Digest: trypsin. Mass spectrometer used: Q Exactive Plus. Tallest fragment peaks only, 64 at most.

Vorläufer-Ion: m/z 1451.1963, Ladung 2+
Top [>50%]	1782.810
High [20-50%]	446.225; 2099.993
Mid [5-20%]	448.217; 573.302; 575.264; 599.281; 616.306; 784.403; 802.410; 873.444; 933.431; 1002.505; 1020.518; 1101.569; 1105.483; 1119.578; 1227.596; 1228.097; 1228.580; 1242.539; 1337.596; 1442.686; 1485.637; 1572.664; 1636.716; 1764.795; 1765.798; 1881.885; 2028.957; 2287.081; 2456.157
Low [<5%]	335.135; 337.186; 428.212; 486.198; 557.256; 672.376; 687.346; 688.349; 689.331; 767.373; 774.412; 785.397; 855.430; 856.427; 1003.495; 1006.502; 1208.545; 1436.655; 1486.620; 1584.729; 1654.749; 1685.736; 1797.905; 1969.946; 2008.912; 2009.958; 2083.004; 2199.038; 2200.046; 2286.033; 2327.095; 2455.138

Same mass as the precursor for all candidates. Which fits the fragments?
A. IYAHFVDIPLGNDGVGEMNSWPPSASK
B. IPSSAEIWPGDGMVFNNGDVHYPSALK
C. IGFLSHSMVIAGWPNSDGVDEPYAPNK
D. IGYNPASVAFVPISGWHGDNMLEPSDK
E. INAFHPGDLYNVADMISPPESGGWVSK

Candidate D.

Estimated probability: 0.99
Peaks accounted for: 1782.810 y16 | 446.225 y4 | 2099.993 y19 | 1881.885 y17 | 1228.097 y23++ isotope | 2028.957 y18 | 1119.578 b11 | 2456.157 b23 | 1572.664 y14 | 1105.483 y10 | 933.431 y8 | 1020.518 b10 | 1765.798 y16-NH3 | 1442.686 parent-NH3++ | 784.403 b8-H2O | 802.410 b8 | 1228.580 b23++ | 1227.596 y23++ | 1242.539 y11 | 1485.637 y13 | 448.217 b4 | 575.264 y5 | 1764.795 y16-H2O | 873.444 b9 | 1101.569 b11-H2O | 573.302 internal PASVAF | 1002.505 b10-H2O | 616.306 b6 | 599.281 b6-NH3 | 557.256 y5-H2O | 856.427 b9-NH3 | 785.397 b8-NH3 | 855.430 b9-H2O | 688.349 y6 | 774.412 a8 | 2327.095 b22 | 2200.046 y20 isotope | 428.212 y4-H2O | 1003.495 b10-NH3 | 2199.038 y20 | 1685.736 y15 | 2083.004 b20 | 335.135 internal GYN